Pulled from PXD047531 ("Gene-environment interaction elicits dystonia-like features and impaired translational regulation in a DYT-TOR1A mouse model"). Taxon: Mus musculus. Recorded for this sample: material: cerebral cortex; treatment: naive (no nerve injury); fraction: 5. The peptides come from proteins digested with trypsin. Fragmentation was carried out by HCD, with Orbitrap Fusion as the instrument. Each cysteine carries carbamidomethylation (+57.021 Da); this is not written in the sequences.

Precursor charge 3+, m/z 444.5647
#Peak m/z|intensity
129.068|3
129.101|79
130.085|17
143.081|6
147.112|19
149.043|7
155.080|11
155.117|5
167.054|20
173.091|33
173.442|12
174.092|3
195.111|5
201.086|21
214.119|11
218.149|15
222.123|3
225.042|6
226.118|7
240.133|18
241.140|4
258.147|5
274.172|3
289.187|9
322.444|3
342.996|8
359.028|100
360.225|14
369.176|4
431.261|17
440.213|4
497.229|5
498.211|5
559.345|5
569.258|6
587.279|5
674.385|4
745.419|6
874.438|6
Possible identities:
* AEEKEADKAAAAK: 99%
Modified residues: none; Precursor error: -0.4 ppm; Explained intensity: 50%; Bonds covered: 8 of 12; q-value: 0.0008; Protein: Brain acid soluble protein 1 (Basp1, Q91XV3); Residues: 69-81; Residues the ladder does not order: A1-E2, E3-E5, D7-K8
Assigned peaks:
y1-H2O: 129.101
y1-NH3: 130.085
y1: 147.112
a2: 173.091
a2 13C: 174.092
b2: 201.086
internal-AAA: 214.119
y2: 218.149
y3: 289.187
y4: 360.225
y5: 431.261
b4-H2O: 440.213
b5-H2O: 569.258
y7: 674.385
y8: 745.419